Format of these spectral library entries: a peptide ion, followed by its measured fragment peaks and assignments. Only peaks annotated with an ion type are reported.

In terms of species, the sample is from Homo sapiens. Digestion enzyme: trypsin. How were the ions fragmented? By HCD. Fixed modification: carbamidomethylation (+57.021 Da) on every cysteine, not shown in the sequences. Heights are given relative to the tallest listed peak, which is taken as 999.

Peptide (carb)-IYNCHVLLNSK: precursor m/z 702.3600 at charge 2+
110.07 [222] imm(H)
129.10 [999] a1
130.09 [145] y1-NH3
136.08 [547] imm(Y)
147.11 [306] y1
157.10 [171] b1
185.16 [153] internal VL-CO
213.16 [77] internal VL
216.13 [60] y2-H2O
228.13 [71] internal LN
234.14 [225] y2
278.11 [78] internal YN
315.17 [30] internal LNS
331.16 [70] y3-NH3
348.19 [142] y3
397.16 [30] internal CHV
412.14 [32] internal NCH
438.14 [37] internal YNC
461.27 [103] y4
511.21 [30] internal NCHV
574.35 [170] y5
673.42 [77] y6
731.28 [32] b5
810.47 [121] y7
1084.55 [74] y9
Conf.: 99%

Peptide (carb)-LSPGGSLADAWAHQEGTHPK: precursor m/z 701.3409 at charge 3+
129.10 [979] a1
147.11 [173] y1
155.08 [204] internal PG
157.10 [999] b1
159.09 [173] imm(W)
212.10 [188] internal PGG
226.15 [200] y2-H2O
244.13 [190] b2
244.17 [996] y2
299.13 [208] internal SPGG
467.23 [213] y8++
539.29 [208] y5
620.30 [256] y18+++
620.63 [495] y18+++ iso1
631.31 [204] y11++
668.34 [134] y6
688.83 [134] y12++
724.34 [250] y13++
796.39 [262] y7
852.91 [169] y16++
881.42 [478] y17++
929.95 [305] y18++
933.45 [314] y8
1004.49 [376] y9
1190.57 [239] y10
Conf.: 99%

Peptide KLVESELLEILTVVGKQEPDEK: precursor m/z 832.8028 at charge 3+
129.10 [793] y1-H2O
147.11 [122] y1
201.12 [122] internal TV
215.14 [101] internal LT
242.19 [108] b2
243.13 [149] internal EL
258.14 [267] y2-H2O
276.16 [349] y2
323.24 [98] b3-H2O
341.25 [137] b3
356.22 [116] internal ELL
443.22 [99] internal GKQE
459.21 [105] internal ESEL
488.23 [775] y4
521.29 [170] b9++
599.27 [113] y5-H2O
617.28 [150] y5
686.37 [160] b6
728.31 [145] y6-NH3
745.34 [187] y6
799.46 [392] b7
873.43 [151] y7
912.54 [383] b8
930.45 [710] y8
1029.52 [618] y9
1041.58 [999] b9
1128.59 [314] y10
1154.67 [481] b10
1229.64 [487] y11
1342.72 [322] y12
1350.79 [127] b12-H2O
1455.81 [129] y13
1584.85 [104] y14
Conf.: 99%

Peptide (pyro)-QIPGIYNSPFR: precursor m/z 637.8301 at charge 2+
120.08 [43] imm(F)
136.08 [47] imm(Y)
155.08 [404] internal PG
175.12 [46] y1
197.13 [47] a2
268.16 [251] internal IPG
379.20 [58] b4
402.21 [37] y3-NH3
419.24 [125] y3
506.27 [154] y4
517.26 [34] y9-NH3++
525.77 [811] y9++
620.32 [371] y5
766.36 [41] y6-NH3
783.38 [999] y6
896.45 [130] y7
953.48 [436] b9
1050.52 [42] y9
Conf.: 99%